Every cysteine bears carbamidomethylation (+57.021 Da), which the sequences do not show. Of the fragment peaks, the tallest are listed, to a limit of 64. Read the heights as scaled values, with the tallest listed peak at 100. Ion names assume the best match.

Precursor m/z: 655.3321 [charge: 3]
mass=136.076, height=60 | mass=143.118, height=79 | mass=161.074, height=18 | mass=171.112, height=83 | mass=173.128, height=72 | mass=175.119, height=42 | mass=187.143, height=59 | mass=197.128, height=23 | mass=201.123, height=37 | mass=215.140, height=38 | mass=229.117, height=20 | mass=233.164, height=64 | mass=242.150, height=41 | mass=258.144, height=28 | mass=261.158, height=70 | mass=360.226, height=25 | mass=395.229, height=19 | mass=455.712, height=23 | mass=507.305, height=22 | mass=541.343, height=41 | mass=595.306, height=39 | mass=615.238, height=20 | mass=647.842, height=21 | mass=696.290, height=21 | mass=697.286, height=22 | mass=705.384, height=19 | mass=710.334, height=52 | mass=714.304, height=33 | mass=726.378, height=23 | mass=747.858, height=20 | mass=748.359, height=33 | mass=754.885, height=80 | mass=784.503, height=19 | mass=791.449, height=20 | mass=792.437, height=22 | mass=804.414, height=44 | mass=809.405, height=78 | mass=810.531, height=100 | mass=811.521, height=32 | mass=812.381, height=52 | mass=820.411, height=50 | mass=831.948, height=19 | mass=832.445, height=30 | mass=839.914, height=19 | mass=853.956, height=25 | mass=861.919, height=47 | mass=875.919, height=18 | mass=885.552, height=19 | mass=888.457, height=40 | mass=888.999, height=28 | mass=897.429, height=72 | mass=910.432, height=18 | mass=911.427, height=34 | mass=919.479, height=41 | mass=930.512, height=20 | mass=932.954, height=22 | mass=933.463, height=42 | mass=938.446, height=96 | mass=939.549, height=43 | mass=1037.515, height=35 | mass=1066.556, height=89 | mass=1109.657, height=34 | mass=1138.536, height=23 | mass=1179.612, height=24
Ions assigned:
mz,ion
143.118,a2
171.112,b2
175.119,y1
242.150,b3
507.305,y9^2
647.842,y12^2
747.858,y14^2
748.359,y14^2+i
784.503,y7
812.381,y15^2
861.919,y16^2
885.552,y8
897.429,y17^2
932.954,y18^2
933.463,y18^2+i
Candidate: VAAVEAEGDAQTGINIVLR and a potassium ion in place of a proton (+37.956 Da), position not fixed by the fragments
Match confidence: 90%
Alternatives: n/a
Source protein: Chaperonin GroEL (groEL, A0ABM5LTA9)
Location: 424-442
Taxon: Bacillus atrophaeus
Observed mass: 1962.974 Da

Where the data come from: Organism(s): Bacillus atrophaeus ATCC 9372. Sample conditions: strain: ATCC 9372; material: spores; extract: SDS-PAGE single band, trypsin digest. Protease used: trypsin. Spectrometer: Q Exactive HF.